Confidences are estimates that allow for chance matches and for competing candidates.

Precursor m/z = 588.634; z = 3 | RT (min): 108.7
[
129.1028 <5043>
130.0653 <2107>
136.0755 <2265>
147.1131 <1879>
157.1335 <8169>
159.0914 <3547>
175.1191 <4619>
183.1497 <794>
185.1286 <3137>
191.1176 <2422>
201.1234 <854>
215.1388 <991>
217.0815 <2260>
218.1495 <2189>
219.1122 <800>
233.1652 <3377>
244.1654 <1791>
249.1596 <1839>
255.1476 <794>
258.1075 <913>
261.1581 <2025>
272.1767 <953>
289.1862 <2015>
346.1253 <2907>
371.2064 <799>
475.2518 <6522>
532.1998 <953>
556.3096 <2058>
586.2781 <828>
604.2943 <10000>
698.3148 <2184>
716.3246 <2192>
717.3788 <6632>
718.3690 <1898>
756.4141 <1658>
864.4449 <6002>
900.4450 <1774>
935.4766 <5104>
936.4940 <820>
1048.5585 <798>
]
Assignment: ALSEEWLAFLEGEAAK (prob. 99%)
Modifications: none
Elemental formula: C81H122N18O26
Cleavages seen: 10 of 15
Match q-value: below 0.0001
Source protein: Tetratricopeptide repeat protein (MXAN_6891, Q1CX67)
Species: Myxococcus xanthus
Residues the ladder does not order: A1-L2, S3-W6, G12-E13
Matched peaks: y(1) = 147.1131 | y(2) = 218.1495 | y(3) = 289.1862 | y(5) = 475.2518 | y(6) = 604.2943 | y(7) = 717.3788 | y(8) = 864.4449 | y(9) = 935.4766 | y(10) = 1048.5585 | b(2) = 185.1286 | b(6) = 716.3246 | b(8) = 900.4450 | y(1)-H2O = 129.1028 | y(2)-NH3 = 201.1234 | y(6)-H2O = 586.2781 | b(6)-H2O = 698.3148 | a(2) = 157.1335 | a(3) = 244.1654 | int(AF-CO) = 191.1176 | int(SE) = 217.0815 | int(AF) = 219.1122 | int(FL-CO) = 233.1652 | int(GEA) = 258.1075 | int(FL) = 261.1581 | int(SEE) = 346.1253 | int(WLA) = 371.2064 | int(SEEW) = 532.1998 | immonium W = 159.0914

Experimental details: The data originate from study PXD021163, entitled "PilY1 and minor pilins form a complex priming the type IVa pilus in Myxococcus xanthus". The specimen is from Myxococcus xanthus DK 1622. Sample details: strain: DK1622 derivative. Digestion: trypsin. Which instrument? Q Exactive.